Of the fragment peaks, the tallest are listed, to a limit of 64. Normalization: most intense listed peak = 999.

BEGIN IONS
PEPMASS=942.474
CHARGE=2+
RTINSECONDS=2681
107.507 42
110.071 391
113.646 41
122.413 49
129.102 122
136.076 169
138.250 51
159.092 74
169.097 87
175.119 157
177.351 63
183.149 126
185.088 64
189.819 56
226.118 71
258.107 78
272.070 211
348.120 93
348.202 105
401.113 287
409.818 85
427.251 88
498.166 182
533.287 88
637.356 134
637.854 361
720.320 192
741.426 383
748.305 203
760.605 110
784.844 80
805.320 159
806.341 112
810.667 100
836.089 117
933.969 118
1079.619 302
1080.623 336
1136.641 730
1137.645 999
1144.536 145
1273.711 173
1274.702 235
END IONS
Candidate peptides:
1. C[Carbamidomethyl]Q[Ammonia-loss]EPLHGPLQPQELVR (confidence 0.75)
Fragment ions: 1137.645 = y(10) isotope, 1136.641 = y(10), 110.071 = imm H, 741.426 = y(6), 1080.623 = y(9) isotope, 1079.619 = y(9), 401.113 = b(3), 272.070 = b(2), 748.305 = b(6), 498.166 = b(4), 1273.711 = y(11), 175.119 = y(1), 637.356 = y(11)++, 933.969 = precursor-NH3++, 348.202 = internal-PLH, 258.107 = internal-QE, 226.118 = internal-QP

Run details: This sample is of Mus musculus origin. Sample details: material: keratinocytes; genotype: Cre-inducible TurboID-MAP3K1 transgenic. The protein sample was treated with trypsin for digestion. The instrument in this experiment was Orbitrap Eclipse; ions were fragmented by HCD.